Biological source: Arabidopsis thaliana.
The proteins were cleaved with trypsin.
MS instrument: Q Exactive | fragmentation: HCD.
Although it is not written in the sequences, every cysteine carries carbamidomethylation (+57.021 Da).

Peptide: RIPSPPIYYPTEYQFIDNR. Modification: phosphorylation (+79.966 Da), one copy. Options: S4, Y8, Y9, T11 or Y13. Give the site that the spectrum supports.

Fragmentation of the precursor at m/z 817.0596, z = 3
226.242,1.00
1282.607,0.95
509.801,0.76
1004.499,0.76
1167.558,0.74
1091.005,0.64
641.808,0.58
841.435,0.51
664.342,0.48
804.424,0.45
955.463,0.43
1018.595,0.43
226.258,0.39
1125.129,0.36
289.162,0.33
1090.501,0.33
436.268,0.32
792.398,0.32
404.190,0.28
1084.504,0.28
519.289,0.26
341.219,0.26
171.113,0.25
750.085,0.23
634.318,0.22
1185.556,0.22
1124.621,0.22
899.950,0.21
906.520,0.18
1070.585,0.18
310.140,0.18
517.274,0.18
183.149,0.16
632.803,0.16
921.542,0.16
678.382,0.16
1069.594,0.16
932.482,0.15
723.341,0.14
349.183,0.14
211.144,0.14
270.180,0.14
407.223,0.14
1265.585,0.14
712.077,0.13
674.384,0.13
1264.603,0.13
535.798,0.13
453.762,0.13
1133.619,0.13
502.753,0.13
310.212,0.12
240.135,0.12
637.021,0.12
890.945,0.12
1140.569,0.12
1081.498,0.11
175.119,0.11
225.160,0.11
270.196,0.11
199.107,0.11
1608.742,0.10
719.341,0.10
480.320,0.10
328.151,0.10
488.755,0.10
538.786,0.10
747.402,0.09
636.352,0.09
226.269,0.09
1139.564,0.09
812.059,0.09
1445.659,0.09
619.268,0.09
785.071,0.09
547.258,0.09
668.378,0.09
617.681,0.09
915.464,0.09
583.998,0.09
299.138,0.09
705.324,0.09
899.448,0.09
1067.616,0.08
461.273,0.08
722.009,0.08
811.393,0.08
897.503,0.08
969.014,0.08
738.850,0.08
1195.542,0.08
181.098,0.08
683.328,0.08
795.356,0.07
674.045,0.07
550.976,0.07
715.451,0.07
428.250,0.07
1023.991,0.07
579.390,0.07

The ion evidence from b7 at 841.435 and y12 at 1608.742 matches a modified S4 and not a modification on Y8. For y11²⁺ at 723.341, b7 at 841.435 and b8 at 1004.499, S4 gives a match and placement on Y9 gives none. y10²⁺ at 641.808, b8 at 1004.499 and y10 at 1282.607 can be matched with the modification on S4, but not with it on T11. Site assignment: S4 (RIPS[+79.9663]PPIYYPTEYQFIDNR).

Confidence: 0.99
What each peak is: 175.119 y1 | 289.162 y2 | 404.190 y3 | 517.274 y4 | 664.342 y5 | 792.398 y6 | 955.463 y7 | 1084.504 y8 | 1185.556 y9 | 1282.607 y10 | 641.808 y10²⁺ | 1445.659 y11 | 723.341 y11²⁺ | 1608.742 y12 | 1090.501 y17²⁺ | 270.196 b2 | 841.435 b7 | 1004.499 b8 | 502.753 b8²⁺ | 1167.558 b9 | 1264.603 b10 | 632.803 b10²⁺ | 683.328 b11²⁺ | 1265.585 y10-NH3 | 1081.498 y17-H2O²⁺ | 436.268 b4-H3PO4 | 906.520 b8-H3PO4 | 453.762 b8-H3PO4²⁺ | 1069.594 b9-H3PO4 | 738.850 b12-H2O²⁺ | 1139.564 a9 | 811.393 precursor-NH3³⁺ | 171.113 PT-CO internal | 181.098 PT-H2O internal | 183.149 IP-CO internal | 199.107 PT internal | 211.144 IP internal | 310.140 PTE-H2O internal | 328.151 PTE internal | 1091.005 y17²⁺ 13C | 1140.569 a9 13C